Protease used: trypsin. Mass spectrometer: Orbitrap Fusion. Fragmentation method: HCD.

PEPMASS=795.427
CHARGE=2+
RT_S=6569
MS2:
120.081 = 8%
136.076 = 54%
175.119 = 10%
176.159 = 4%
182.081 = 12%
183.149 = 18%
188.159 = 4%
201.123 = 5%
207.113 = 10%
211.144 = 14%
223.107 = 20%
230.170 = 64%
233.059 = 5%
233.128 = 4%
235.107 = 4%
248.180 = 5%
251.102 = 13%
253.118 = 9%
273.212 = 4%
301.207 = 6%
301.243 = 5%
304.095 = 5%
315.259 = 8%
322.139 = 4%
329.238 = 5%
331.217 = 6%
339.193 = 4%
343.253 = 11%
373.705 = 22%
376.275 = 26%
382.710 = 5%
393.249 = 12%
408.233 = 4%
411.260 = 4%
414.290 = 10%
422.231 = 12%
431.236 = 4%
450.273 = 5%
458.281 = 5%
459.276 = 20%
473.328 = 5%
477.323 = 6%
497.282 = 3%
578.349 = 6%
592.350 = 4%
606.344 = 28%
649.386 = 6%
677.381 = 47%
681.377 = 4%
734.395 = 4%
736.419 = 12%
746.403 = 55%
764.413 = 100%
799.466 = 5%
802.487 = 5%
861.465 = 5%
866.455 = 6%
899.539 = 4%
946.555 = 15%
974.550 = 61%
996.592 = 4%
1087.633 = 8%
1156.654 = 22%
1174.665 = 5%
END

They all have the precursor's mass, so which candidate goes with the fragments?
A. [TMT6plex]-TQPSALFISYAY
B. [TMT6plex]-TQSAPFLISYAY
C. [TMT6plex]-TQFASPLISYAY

The answer is C. b and y ions matched to peaks: 7 for A, 8 for B and 11 for C.

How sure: 99%
Marked peaks:
ion	m/z
F immonium	120.081
Y immonium	136.076
y1	182.081
internal-PL-CO	183.149
internal-IS	201.123
internal-PL	211.144
internal-SY-CO	223.107
cleaved tag	230.170
y2-H2O	235.107
internal-SY	251.102
y2	253.118
internal-SYA	322.139
b1	331.217
internal-SPLI	411.260
b2	459.276
a3	578.349
b3	606.344
a4	649.386
b4	677.381
a5	736.419
b5-H2O	746.403
b5	764.413
b6	861.465
a7	946.555
b7	974.550
b8	1087.633
b9-H2O	1156.654
b9	1174.665